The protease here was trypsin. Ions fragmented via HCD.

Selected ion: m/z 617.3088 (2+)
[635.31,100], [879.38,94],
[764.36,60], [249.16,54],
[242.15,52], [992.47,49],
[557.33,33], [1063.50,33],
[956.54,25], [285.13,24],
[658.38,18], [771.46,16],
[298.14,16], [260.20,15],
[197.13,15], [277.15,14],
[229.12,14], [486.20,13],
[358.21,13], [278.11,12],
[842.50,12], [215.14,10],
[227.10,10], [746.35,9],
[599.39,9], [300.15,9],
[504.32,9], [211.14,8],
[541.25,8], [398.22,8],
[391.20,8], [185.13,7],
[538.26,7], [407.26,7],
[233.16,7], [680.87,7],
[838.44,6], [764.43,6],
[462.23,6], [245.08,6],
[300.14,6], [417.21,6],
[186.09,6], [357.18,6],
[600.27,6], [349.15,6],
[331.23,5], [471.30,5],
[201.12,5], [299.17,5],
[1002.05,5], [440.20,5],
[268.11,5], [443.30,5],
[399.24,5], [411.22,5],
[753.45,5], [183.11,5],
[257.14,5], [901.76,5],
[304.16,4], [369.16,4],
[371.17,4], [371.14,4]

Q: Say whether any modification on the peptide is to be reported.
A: None to report.

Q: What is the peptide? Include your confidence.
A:
1) GLALDEPSFER (prob. 99%)

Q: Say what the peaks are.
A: y5 = 635.31; y7 = 879.38; y6 = 764.36; b3 = 242.15; y8 = 992.47; y9 = 1063.50; LD internal = 229.12; EP internal = 227.10; y6-H2O = 746.35; ALD internal = 300.15; LA internal = 185.13; y4 = 538.26; DE internal = 245.08; LD-CO internal = 201.12; y7^2 = 440.20; y2 = 304.16
Looks chimeric with: IYNALTPEALK (2+), giving y2 = 260.20; b2 = 277.15; y3 = 331.23; b3 = 391.20; b4 = 462.23; y5 = 557.33; y6 = 658.38; y7 = 771.46; y8 = 842.50; y9 = 956.54